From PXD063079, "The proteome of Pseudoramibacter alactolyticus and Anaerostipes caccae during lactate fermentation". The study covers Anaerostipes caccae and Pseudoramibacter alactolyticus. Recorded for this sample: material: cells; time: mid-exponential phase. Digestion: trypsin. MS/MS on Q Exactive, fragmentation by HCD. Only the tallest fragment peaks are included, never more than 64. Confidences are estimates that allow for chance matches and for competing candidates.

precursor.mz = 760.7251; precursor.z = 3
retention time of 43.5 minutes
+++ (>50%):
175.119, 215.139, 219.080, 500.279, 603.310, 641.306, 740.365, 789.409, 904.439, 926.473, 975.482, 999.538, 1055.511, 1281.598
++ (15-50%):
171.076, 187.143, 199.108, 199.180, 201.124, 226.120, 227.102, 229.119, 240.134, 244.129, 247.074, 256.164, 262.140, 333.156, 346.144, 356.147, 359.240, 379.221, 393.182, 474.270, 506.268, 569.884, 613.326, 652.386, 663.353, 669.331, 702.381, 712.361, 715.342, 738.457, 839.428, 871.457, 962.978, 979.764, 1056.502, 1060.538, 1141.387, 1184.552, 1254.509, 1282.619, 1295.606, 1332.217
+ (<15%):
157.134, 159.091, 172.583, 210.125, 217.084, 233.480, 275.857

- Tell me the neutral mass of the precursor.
  2279.153 Da [(m/z − 1.00728) × 3].

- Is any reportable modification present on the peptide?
  No, nothing to report.

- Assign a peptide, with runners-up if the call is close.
  KGAGEKVTLDPEESVAYIMDK (0.90)

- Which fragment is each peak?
  999.538: b10
1281.598: y11
926.473: y8
500.279: b10²⁺
740.365: y6
975.482: y17-NH3²⁺
641.306: y11²⁺
1055.511: y9
219.080: int MD-CO
215.139: int TL
393.182: y3
247.074: int MD
227.102: int PE
244.129: y2-H2O
187.143: int TL-CO
613.326: b12²⁺
1184.552: y10
712.361: b14-H2O²⁺
669.331: y5
506.268: y4
199.108: int PE-CO
652.386: b7-H2O
201.124: int VT
356.147: int PEE
262.140: y2
839.428: y7
229.119: int LD
240.134: b3-NH3
217.084: int ES